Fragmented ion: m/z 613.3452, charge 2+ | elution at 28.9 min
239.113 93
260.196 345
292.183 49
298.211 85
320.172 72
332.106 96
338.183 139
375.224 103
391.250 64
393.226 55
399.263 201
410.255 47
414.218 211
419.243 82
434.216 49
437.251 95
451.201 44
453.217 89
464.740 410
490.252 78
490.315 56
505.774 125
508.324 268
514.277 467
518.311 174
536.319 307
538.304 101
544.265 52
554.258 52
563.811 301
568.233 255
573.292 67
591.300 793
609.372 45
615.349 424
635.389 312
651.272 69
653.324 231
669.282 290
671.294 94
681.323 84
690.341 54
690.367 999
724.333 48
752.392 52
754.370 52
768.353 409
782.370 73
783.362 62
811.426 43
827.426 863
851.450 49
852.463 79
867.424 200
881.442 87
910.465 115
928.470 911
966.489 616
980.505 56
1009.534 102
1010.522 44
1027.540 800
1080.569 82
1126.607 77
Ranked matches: {"VVVTHVTS(fo)DLK": "80%", "VVVTHVT(fo)SDLK": "5%"}
Too few site-determining ions to place the modification firmly.
Observed mass: 1224.676 Da
Assigned peaks, taking the likeliest candidate:
m/z 239.113: internal TH
m/z 260.196: y2
m/z 298.211: b3
m/z 320.172: internal VTH-H2O
m/z 332.106: internal TS(fo)D
m/z 338.183: internal VTH
m/z 375.224: y3
m/z 399.263: b4
m/z 414.218: y7^2
m/z 437.251: internal VVTH
m/z 464.740: y8^2
m/z 490.252: y4
m/z 508.324: a5
m/z 514.277: y9^2
m/z 518.311: b5-H2O
m/z 536.319: b5
m/z 563.811: y10^2
m/z 573.292: y5-H2O
m/z 591.300: y5
m/z 635.389: b6
m/z 690.367: y6
m/z 827.426: y7
m/z 851.450: b8
m/z 910.465: y8-H2O
m/z 928.470: y8
m/z 966.489: b9
m/z 1009.534: y9-H2O
m/z 1010.522: y9-NH3
m/z 1027.540: y9
m/z 1126.607: y10

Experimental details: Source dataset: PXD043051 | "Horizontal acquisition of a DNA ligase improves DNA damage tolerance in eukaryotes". Biological source: Adineta vaga. Proteolytic enzyme: trypsin. Instrument: timsTOF Pro.